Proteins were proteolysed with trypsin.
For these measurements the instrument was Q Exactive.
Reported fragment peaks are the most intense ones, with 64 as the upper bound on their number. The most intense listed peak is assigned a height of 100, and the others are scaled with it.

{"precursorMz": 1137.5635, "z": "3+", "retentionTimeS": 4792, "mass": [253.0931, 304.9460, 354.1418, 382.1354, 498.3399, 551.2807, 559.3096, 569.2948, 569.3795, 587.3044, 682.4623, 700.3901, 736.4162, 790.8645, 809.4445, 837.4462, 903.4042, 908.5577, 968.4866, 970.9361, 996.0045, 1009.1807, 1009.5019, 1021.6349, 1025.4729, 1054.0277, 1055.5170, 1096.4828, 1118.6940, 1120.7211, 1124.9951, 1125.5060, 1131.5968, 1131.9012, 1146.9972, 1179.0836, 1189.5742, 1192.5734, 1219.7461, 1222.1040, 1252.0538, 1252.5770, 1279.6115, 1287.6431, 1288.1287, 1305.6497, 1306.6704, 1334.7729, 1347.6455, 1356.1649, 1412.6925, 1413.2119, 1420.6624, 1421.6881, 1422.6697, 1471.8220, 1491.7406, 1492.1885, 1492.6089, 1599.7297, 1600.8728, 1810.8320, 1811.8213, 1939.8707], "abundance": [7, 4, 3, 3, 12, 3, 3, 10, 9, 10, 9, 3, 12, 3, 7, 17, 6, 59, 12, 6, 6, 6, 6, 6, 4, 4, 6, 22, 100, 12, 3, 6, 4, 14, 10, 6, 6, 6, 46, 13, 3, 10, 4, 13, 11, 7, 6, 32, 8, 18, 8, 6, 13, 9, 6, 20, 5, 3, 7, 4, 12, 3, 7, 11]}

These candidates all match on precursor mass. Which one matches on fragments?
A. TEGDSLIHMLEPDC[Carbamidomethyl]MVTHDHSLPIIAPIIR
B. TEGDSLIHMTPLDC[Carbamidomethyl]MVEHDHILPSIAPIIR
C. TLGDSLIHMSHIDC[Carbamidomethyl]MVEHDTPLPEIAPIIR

The answer is TLGDSLIHMSHIDC[Carbamidomethyl]MVEHDTPLPEIAPIIR, option C.

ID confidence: 99%
Interpreted peaks: internal HD (253.09) | internal HDT (354.14) | internal EHD (382.14) | y4 (498.34) | a6 (559.31) | b6-H2O (569.29) | y5 (569.38) | b6 (587.30) | y6 (682.46) | b7 (700.39) | y13^2 (736.42) | b14^2 (790.86) | b8 (837.45) | y8 (908.56) | b9 (968.49) | y17^2 (996.00) | y9 (1021.63) | b10 (1055.52) | b19^2 (1096.48) | y10 (1118.69) | parent-NH3^3 (1131.90) | b20^2 (1147.00) | b11 (1192.57) | y11 (1219.75) | y21^2 (1222.10) | b22^2 (1252.05) | y22^2 (1287.64) | b12 (1305.65) | y12 (1334.77) | y23-NH3^2 (1347.65) | y23^2 (1356.16) | y24^2 (1412.69) | b13 (1420.66) | b25^2 (1421.69) | y13 (1471.82) | y14 (1600.87) | b16 (1810.83) | b16 isotope (1811.82) | b17 (1939.87)